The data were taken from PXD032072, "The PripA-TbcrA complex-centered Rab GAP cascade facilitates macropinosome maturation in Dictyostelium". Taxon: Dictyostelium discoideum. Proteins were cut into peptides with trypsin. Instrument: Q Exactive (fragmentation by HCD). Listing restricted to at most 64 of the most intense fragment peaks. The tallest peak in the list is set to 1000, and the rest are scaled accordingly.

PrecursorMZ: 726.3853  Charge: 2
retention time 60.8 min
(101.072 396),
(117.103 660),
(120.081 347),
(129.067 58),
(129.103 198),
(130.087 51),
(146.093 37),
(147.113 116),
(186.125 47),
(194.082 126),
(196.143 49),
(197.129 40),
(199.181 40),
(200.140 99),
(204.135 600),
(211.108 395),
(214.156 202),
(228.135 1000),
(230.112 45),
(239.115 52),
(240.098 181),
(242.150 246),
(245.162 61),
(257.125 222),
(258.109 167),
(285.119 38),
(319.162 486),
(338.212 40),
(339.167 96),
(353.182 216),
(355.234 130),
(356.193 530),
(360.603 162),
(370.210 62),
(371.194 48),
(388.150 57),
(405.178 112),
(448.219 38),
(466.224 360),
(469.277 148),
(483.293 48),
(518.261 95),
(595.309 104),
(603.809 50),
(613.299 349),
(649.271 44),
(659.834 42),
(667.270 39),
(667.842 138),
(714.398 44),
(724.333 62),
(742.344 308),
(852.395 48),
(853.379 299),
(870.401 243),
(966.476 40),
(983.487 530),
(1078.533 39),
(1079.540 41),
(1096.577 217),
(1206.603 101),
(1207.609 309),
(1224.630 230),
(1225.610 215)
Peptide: VQQLLQEFFN(deam)GK (prob. 99%)
Modifications: deamidation on N10
Chemical formula: C67H102N16O20
Monoisotopic mass: 1450.7456 Da
Mass error: +7.2 ppm
Matched intensity: 79%
Protein: Heat shock cognate 70 kDa protein 1 (hspB, P36415)
Location: 344-355
Protein's organism: Dictyostelium discoideum
Neutral mass: 1450.756 Da
Explained peaks:
(101.072 396) Q immonium,
(117.103 660) ?,
(120.081 347) F immonium,
(129.067 58) ?,
(129.103 198) y1-H2O,
(130.087 51) y1-NH3,
(146.093 37) ?,
(147.113 116) y1,
(186.125 47) y2-H2O,
(194.082 126) ?,
(196.143 49) ?,
(197.129 40) ?,
(199.181 40) ?,
(200.140 99) a2,
(204.135 600) y2,
(211.108 395) b2-NH3,
(214.156 202) internal QL-CO,
(228.135 1000) b2,
(230.112 45) internal QE-CO,
(239.115 52) ?,
(240.098 181) internal QE-H2O,
(242.150 246) internal QL,
(245.162 61) ?,
(257.125 222) internal QQ,
(258.109 167) internal QE,
(285.119 38) ?,
(319.162 486) y3,
(338.212 40) ?,
(339.167 96) b3-NH3,
(353.182 216) internal LQE-H2O,
(355.234 130) internal QLL,
(356.193 530) b3,
(360.603 162) ?,
(370.210 62) internal QQL,
(371.194 48) internal LQE,
(388.150 57) ?,
(405.178 112) internal QEF,
(448.219 38) y4-H2O,
(466.224 360) ?,
(469.277 148) b4,
(483.293 48) internal QQLL,
(518.261 95) internal LQEF,
(595.309 104) ?,
(603.809 50) y10-H2O++,
(613.299 349) y5,
(649.271 44) ?,
(659.834 42) ?,
(667.270 39) ?,
(667.842 138) y11-H2O++,
(714.398 44) ?,
(724.333 62) y6-H2O,
(742.344 308) y6,
(852.395 48) y7-H2O,
(853.379 299) y7-NH3,
(870.401 243) y7,
(966.476 40) ?,
(983.487 530) y8,
(1078.533 39) ?,
(1079.540 41) y9-NH3,
(1096.577 217) y9,
(1206.603 101) ?,
(1207.609 309) y10-NH3,
(1224.630 230) y10,
(1225.610 215) ?